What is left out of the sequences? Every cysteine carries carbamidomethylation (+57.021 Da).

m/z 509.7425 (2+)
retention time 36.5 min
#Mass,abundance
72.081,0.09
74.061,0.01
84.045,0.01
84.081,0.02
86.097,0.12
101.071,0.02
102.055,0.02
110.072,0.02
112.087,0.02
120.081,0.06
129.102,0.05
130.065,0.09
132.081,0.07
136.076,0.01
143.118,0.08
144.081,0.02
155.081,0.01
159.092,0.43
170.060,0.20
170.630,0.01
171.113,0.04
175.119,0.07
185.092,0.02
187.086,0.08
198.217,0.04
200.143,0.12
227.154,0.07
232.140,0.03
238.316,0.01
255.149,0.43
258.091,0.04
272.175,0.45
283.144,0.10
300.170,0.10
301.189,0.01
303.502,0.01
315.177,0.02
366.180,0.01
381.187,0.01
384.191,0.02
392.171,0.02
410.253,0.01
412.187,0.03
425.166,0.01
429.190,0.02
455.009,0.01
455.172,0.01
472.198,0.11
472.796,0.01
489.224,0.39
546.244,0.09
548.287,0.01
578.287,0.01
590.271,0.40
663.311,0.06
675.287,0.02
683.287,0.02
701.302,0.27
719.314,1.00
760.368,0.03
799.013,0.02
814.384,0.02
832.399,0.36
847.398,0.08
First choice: WLETPCGR
Estimated confidence: very strong, 99%
Not ruled out: none
Monoisotopic mass: 1017.4702 Da
Error: +0.2 ppm
Intensity explained: 64%
Bond coverage: 7 of 7
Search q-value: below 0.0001
Measured neutral mass: 1017.470 Da
What each peak is:
m/z 719.314: y6
m/z 272.175: a2
m/z 159.092: imm W
m/z 590.271: y5
m/z 489.224: y4
m/z 832.399: y7
m/z 701.302: y6-H2O
m/z 86.097: imm L/I
m/z 472.198: y4-NH3
m/z 300.170: b2
m/z 175.119: y1
m/z 258.091: internal-PC
m/z 232.140: y2
m/z 392.171: y3
m/z 814.384: y7-H2O
m/z 112.087: imm R-NH3
m/z 102.055: imm E
m/z 74.061: imm T
m/z 84.045: imm E-H2O

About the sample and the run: The specimen is from Schistosoma mansoni. The sample: material: esophageal fragment; time: adult, 45 days after mouse infection. Digestion: trypsin.